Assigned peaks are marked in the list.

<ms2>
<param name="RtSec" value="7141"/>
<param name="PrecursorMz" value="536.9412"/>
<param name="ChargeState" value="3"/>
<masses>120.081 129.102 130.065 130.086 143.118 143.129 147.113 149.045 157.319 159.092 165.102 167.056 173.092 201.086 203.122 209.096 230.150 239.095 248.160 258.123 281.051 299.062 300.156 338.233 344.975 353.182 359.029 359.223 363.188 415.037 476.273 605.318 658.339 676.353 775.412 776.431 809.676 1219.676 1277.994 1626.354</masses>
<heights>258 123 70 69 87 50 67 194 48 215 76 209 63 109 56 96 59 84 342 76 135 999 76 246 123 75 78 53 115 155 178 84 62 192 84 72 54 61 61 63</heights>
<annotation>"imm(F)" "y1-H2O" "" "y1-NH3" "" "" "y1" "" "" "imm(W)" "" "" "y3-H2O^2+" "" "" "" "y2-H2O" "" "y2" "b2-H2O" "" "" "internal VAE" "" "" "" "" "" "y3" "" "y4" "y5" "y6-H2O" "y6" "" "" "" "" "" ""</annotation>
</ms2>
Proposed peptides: {"FQGLAWMVAELDTK": 0.99}
Chemical formula: C74H113N17O21S
Theoretical neutral mass: 1607.8018 Da
Precursor mass error: +0.0 ppm
Cleavages seen: 6 of 13
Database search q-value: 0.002
Measured neutral mass: 1607.802 Da
Order taken from the database: F1-V8

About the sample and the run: Digested with trypsin. Recorded with HCD fragmentation (instrument: Q Exactive).